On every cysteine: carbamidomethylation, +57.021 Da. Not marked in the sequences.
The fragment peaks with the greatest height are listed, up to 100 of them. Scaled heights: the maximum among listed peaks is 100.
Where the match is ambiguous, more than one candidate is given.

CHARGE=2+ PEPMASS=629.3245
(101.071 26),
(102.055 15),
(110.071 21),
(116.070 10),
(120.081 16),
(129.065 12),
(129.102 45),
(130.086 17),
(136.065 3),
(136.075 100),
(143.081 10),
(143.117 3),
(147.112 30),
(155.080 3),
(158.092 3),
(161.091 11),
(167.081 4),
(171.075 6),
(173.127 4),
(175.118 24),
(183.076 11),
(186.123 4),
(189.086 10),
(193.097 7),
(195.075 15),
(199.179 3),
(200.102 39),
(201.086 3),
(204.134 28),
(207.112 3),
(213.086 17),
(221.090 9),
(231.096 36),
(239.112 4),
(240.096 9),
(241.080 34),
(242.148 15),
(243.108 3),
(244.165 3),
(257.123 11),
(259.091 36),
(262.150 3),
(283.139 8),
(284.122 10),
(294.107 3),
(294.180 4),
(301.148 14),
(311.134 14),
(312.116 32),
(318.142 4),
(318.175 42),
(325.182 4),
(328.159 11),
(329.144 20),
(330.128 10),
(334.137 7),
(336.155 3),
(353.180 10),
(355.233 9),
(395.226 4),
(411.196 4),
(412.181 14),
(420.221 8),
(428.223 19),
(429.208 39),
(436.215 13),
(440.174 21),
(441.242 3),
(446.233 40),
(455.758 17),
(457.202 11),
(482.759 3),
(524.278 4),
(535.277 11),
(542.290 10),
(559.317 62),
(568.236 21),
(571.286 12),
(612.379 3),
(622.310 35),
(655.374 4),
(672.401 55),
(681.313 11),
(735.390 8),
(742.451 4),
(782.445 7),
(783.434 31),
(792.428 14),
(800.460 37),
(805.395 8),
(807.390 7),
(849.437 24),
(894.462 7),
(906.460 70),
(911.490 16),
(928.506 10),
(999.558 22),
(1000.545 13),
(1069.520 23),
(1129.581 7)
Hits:
1. EEAQQLLQNGK (0.99)
Modifications: none
Calculated monoisotopic mass: 1256.6361 Da
Matched intensity: 57%
Bond coverage: 9 of 10
Source protein: Laminin subunit gamma-2 (LAMC2, Q13753)
Position in protein: 904-914
Species: Homo sapiens
Identified fragments: imm. Q 101.071, a1 102.055, y1-H2O 129.102, y1-NH3 130.086, y1 147.112, internal EA-H2O 183.076, y2-H2O 186.123, internal AQ 200.102, internal EA 201.086, y2 204.134, a2 231.096, b2-H2O 241.080, internal QL 242.148, internal QN 243.108, internal QQ 257.123, b2 259.091, y3-NH3 301.148, internal EAQ-H2O 311.134, b3-H2O 312.116, y3 318.175, internal AQQ 328.159, internal EAQ 329.144, b3 330.128, internal QLL 355.233, y4-H2O 428.223, y4-NH3 429.208, b4-H2O 440.174, internal AQQL 441.242, y4 446.233, internal EAQQ 457.202, y5-NH3 542.290, y5 559.317, b5-H2O 568.236, y6-NH3 655.374, y6 672.401, b6-H2O 681.313, y7-NH3 783.434, y7 800.460, y8-NH3 911.490, y9 999.558

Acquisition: Sample from Homo sapiens. Sample conditions: material: tumor tissue; clinical group: adamantinomatous craniopharyngioma. Cleaved with trypsin. Measured on Q Exactive Plus (HCD).